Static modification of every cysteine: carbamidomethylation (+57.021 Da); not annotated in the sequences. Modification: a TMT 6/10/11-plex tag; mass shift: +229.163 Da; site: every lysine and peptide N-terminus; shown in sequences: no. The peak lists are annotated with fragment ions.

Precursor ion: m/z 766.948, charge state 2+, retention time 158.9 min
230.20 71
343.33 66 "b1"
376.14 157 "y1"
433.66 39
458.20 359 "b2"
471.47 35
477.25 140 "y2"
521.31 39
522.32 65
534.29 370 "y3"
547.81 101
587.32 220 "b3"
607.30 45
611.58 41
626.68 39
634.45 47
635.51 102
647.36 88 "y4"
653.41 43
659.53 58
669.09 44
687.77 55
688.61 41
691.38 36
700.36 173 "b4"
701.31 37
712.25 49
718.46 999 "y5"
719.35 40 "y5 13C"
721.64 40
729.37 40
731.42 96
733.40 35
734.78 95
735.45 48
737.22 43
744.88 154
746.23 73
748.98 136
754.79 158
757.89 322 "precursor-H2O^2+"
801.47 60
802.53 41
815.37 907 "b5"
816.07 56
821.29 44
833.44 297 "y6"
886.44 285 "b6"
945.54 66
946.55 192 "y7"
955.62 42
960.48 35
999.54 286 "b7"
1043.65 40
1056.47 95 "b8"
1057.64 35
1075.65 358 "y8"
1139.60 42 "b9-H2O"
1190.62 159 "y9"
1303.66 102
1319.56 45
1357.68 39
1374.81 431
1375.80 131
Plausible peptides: {"IDELDAIGTK": "70%", "IDEIDAIGTK": "25%"}
Neutral mass: 1531.881 Da

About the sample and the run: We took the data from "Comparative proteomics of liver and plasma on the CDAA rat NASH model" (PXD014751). Organism: Rattus norvegicus. Experimental condition: strain: Han Wistar (RjHan:WI); time: 12 weeks on diet; diet: CDAA and CSAA animals mixed in one TMT plex. Digestion enzyme: trypsin. The spectra come from Orbitrap Fusion Lumos, and fragmentation was by CID. Fragment masses are of low resolution, good to about 0.5 m/z.